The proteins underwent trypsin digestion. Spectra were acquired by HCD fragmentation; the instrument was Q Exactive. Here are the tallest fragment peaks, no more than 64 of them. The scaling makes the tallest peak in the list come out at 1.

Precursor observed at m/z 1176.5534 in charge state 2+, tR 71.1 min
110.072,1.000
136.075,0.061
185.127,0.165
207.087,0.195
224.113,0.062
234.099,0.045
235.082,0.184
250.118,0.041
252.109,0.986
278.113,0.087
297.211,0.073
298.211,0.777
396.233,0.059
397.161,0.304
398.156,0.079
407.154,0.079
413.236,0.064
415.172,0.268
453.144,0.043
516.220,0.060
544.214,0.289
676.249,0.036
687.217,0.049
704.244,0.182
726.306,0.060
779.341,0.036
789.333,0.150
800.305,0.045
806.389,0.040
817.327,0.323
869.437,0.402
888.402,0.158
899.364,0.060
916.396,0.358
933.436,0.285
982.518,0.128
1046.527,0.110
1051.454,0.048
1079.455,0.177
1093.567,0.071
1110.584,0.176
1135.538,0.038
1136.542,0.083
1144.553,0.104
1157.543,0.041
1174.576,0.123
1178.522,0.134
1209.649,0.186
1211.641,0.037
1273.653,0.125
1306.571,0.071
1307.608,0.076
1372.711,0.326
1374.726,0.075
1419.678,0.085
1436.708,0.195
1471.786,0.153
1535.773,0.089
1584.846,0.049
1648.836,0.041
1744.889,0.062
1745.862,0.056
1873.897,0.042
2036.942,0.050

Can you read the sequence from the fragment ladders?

Precursor record: m/z 1176.5534 | charge 2+ | neutral mass 2351.092 Da.

The y series goes from the C-terminus, and its starting value is water plus a proton (19.018):
y1 185.127: +166.109 = R(+10.01)
y2 298.211: +113.084 = L/I
y3 413.236: +115.025 = D
y(n) 933.436: +520.200 = residues left unassigned
y(n) 1046.527: +113.091 = L/I
y(n) 1174.576: +128.049 = Q
y(n) 1273.653: +99.077 = V
y(n) 1436.708: +163.055 = Y
y(n) 1535.773: +99.065 = V
Mass difference, last y ion to MH+: 816.33 = residues left unassigned

b ions read from the N-terminal end; the starting point is a proton (1.007):
b2 252.109: +251.102 = perhaps H + N (order unknown)
b3 415.172: +163.063 = Y
b4 544.214: +129.042 = E
b5 704.244: +160.030 = C(+57.02)
b6 817.327: +113.083 = L/I
b7 916.396: +99.069 = V
b8 1079.455: +163.059 = Y
b9 1178.522: +99.067 = V
b10 1306.571: +128.049 = Q

Reading, N- to C-terminus: (251.102 Da)YEC(+57.02)LVYVQL(520.200 Da)DLR(+10.01) (unresolved stretches are given as masses). Mass does not tell L from I, so L stands for either.

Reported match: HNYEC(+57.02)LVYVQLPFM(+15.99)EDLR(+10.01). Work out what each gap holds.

251.102 Da is HN, whose residues add up to 251.102.
520.200 Da is PFM(+15.99)E, whose residues add up to 520.199.
Calculated mass 2351.095 Da; observed 2351.092 Da.

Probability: 98%
Fragment matches: y1 at 185.127, y2 at 298.211, y3 at 413.236, y7 at 933.436, y8 at 1046.527, y9 at 1174.576, y10 at 1273.653, y11 at 1436.708, y12 at 1535.773, b2 at 252.109, b3 at 415.172, b4 at 544.214, b5 at 704.244, b6 at 817.327, b7 at 916.396, b8 at 1079.455, b9 at 1178.522, b10 at 1306.571, b11 at 1419.678, y7-64 at 869.437, y8-64 at 982.518, y9-64 at 1110.584, y9-17 at 1157.543, y10-64 at 1209.649, y11-64 at 1372.711, y12-64 at 1471.786, y14-64 at 1744.889, b2-18 at 234.099, b2-17 at 235.082, b3-18 at 397.161, b5-17 at 687.217, b6-17 at 800.305, b7-17 at 899.364, a2 at 224.113, a4 at 516.220, a5 at 676.249, a6 at 789.333, a7 at 888.402, p-64^2+ at 1144.553, int NY-28 at 250.118, int NY at 278.113, int NYE at 407.154, int YEC(+57.02) at 453.144, H immonium at 110.072, Y immonium at 136.075